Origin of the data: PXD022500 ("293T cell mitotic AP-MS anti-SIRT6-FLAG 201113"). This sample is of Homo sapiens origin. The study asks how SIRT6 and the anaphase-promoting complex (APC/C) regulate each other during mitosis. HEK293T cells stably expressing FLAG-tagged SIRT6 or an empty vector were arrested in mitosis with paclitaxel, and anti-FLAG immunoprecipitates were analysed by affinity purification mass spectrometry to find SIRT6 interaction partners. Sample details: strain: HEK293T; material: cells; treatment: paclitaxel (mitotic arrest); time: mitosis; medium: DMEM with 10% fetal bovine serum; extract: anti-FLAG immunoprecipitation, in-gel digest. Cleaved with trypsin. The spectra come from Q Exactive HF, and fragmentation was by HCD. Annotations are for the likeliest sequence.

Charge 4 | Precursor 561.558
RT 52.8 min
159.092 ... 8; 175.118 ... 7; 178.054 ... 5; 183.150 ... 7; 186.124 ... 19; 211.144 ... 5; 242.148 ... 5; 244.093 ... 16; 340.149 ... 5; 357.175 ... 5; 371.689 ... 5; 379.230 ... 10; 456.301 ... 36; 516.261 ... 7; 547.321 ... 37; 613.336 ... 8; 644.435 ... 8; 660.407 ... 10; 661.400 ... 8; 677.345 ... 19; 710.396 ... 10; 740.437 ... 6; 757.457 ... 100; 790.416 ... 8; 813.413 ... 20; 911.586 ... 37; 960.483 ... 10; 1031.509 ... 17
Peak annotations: 175.118 [y1], 547.321 [y5], 660.407 [y6], 757.457 [y7], 379.230 [y7^2], 613.336 [b5], 371.689 [b6^2], 813.413 [b7], 960.483 [b8], 1031.509 [b9], 516.261 [b9^2], 740.437 [y7-17], 183.150 [internal-PL-28], 211.144 [internal-PL], 242.148 [internal-LQ], 244.093 [internal-QD], 357.175 [internal-LQD]
Match: [+57.0215]-IKAQDEAFALQDVPLSSVVR
Match confidence: unlikely, 20%
Also possible: IK[+57.0215]AQDEAFALQDVPLSSVVR (unlikely, 10%)
These differ only in where the modification sits.
Observed mass: 2242.203 Da